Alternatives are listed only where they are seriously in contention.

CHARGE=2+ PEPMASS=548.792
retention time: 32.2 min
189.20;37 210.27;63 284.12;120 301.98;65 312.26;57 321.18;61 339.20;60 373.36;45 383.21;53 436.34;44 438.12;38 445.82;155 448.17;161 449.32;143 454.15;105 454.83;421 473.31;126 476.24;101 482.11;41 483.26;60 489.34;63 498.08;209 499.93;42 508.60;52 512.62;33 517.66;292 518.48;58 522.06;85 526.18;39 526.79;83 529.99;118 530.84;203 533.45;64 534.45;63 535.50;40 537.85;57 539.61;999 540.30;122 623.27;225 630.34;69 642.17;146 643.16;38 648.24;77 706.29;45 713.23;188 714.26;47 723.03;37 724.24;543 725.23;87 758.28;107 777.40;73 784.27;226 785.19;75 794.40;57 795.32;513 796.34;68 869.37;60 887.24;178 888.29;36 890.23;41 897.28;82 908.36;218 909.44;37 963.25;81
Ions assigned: 284.12 = b3-H2O, 301.98 = b3, 321.18 = y3-H2O, 339.20 = y3, 445.82 = y8-H2O 2+, 454.83 = y8 2+, 476.24 = y4, 498.08 = y9 2+, 539.61 = prec-H2O 2+, 623.27 = y5, 706.29 = y6-H2O, 724.24 = y6, 725.23 = y6 isotope, 758.28 = b7, 777.40 = y7-H2O, 795.32 = y7, 796.34 = y7 isotope, 869.37 = b8-H2O, 887.24 = b8, 888.29 = b8 isotope, 908.36 = y8, 909.44 = y8 isotope
Top hit: TSLATFHEGK(+6.02)
Conf.: 0.99
Elemental formula: C42[13C]6H75N13O16
Source protein: WD repeat and FYVE domain-containing protein 1 (Wdfy1, E9Q4P1)
Position in protein: 357-366
Observed mass: 1095.569 Da
Order not fixed by the main ion series: G9-K10

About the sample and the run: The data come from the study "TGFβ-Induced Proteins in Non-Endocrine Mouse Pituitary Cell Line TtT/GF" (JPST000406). The origin of the sample is Mus musculus. Sample conditions: strain: TtT/GF; material: cultured cells; silac mix: vehicle (light) and SB431542 TGFβ receptor I inhibitor (heavy); fraction: fraction 14. The proteins had been digested by trypsin. The instrument in this experiment was LTQ Orbitrap. Expect fragment mass errors of up to 0.5 m/z.